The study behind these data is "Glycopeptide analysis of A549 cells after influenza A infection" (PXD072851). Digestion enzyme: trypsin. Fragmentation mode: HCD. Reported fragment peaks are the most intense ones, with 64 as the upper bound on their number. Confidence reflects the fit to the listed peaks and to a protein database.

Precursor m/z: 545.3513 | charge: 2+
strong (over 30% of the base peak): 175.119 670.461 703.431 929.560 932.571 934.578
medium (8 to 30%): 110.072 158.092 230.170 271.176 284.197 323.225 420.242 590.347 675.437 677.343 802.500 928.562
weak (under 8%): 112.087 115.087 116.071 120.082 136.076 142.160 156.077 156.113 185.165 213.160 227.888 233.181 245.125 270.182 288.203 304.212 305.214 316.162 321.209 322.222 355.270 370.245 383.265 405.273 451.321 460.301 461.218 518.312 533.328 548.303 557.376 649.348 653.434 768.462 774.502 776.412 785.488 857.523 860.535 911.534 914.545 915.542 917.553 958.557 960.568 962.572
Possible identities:
  (+304.21)-DLGLVLR: 0.99
Chemical formula: C43[13C]7H89N11[15N]2O13
Precursor mass error: +0.2 ppm
Matched intensity: 50%
Cleavages seen: 6 of 6
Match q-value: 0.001
Protein: Terminal uridylyltransferase 4 (TUT4, Q5TAX3)
Protein positions: 85-91
Organism: Homo sapiens
Neutral mass: 1088.688 Da
Labelled peaks: 670.461 (y6), 175.119 (y1), 703.431 (b4), 590.347 (b3), 420.242 (b1), 802.500 (b5), 158.092 (y1-NH3), 271.176 (y2-NH3), 675.437 (a4), 284.197 (internal LGL), 213.160 (internal LV), 288.203 (y2), 112.087 (imm R-NH3), 185.165 (internal LV-CO), 305.214 (tag ion), 383.265 (internal LGLV), 557.376 (y5), 370.245 (y3-NH3), 774.502 (a5), 653.434 (y6-NH3), 533.328 (b2), 270.182 (internal GLV)